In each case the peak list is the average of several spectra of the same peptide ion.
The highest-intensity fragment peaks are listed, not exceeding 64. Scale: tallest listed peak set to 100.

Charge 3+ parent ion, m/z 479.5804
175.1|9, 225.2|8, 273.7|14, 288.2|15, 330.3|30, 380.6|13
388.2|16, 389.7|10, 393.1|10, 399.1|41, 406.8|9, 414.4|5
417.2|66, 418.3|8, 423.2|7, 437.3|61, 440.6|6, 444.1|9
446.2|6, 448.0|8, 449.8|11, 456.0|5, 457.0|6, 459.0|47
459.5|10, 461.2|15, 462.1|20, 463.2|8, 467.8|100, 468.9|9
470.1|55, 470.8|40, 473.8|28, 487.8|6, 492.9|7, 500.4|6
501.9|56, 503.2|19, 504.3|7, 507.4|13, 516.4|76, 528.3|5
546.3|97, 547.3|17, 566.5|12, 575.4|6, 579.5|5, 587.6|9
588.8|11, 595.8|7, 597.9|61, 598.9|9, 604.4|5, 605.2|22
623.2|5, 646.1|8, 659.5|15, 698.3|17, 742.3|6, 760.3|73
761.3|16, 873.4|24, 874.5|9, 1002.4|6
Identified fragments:
175.1: y(1)
288.2: y(2)
417.2: y(3)
546.3: y(4)
273.7: y(4)^2
659.5: y(5)
330.3: y(5)^2
459.0: y(7)^2
516.4: y(8)^2
597.9: y(9)^2
399.1: y(9)^3
389.7: b(6)^2
446.2: b(7)^2
575.4: b(9)^2
528.3: y(4)-H2O
449.8: y(7)-H2O^2
507.4: y(8)-H2O^2
225.2: b(2)-H2O
388.2: b(3)-H2O
503.2: b(4)-H2O
873.4: b(7)-H2O
1002.4: b(8)-H2O
501.9: b(8)-H2O^2
566.5: b(9)-H2O^2
473.8: parent-H2O^3
418.3: y(3) isotope
504.3: b(4)-H2O isotope
547.3: y(4) isotope
874.5: b(7)-H2O isotope
Possible identities:
- ELYDKELEEIR (confidence 99%)
Modified residues: none | Calculated mass: 1435.7195 Da | Species: Schizosaccharomyces pombe

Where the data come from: The sample was taken from Schizosaccharomyces pombe. Fragment ions were generated by CID. MS2 resolution: low (0.5 m/z tolerance).